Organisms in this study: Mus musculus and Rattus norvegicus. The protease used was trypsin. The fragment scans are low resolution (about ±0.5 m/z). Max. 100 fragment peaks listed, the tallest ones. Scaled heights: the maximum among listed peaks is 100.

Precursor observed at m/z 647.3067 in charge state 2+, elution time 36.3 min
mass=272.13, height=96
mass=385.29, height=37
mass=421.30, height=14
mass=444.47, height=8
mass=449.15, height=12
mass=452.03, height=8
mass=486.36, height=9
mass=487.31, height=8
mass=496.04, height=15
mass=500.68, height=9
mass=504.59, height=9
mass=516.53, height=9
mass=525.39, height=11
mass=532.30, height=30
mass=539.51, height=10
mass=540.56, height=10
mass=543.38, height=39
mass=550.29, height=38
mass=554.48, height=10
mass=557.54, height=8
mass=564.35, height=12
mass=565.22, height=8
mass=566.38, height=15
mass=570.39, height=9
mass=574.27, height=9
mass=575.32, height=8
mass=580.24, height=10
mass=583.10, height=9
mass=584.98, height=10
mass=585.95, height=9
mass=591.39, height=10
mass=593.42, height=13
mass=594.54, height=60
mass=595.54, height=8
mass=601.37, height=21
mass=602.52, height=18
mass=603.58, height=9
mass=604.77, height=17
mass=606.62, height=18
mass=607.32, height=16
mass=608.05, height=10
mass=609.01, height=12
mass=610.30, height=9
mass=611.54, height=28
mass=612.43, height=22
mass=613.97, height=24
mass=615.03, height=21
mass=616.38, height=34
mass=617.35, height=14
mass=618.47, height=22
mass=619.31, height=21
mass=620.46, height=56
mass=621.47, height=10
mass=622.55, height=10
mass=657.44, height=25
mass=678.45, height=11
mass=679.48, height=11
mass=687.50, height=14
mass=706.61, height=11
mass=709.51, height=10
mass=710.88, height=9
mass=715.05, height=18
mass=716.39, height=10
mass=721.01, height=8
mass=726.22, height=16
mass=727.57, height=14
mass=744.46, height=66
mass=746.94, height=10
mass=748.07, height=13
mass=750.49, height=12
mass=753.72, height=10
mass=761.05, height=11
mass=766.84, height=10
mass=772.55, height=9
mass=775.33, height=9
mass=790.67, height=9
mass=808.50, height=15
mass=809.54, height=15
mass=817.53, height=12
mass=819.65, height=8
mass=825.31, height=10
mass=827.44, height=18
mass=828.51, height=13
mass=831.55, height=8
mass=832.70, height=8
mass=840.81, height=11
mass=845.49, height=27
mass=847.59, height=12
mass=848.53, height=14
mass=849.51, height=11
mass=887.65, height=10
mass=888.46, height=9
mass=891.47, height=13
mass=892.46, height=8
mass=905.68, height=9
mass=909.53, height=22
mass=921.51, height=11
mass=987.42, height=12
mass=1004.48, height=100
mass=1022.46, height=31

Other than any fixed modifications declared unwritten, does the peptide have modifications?
Reportable modification: yes; cyclisation to pyroglutamate on the N-terminus.

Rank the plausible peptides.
{"[Gln->pyro-Glu]-QSSYTSNGTLPR": "very high"}

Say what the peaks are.
272.13 is y2; 385.29 is y3; 486.36 is y4; 543.38 is y5; 657.44 is y6; 744.46 is y7; 845.49 is y8; 449.15 is b4; 550.29 is b5; 1022.46 is b10; 525.39 is y5-H2O; 827.44 is y8-H2O; 532.30 is b5-H2O; 1004.48 is b10-H2O

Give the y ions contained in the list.
y2, y3, y4, y5, y6, y7 and y8.

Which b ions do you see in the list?
b4, b5 and b10.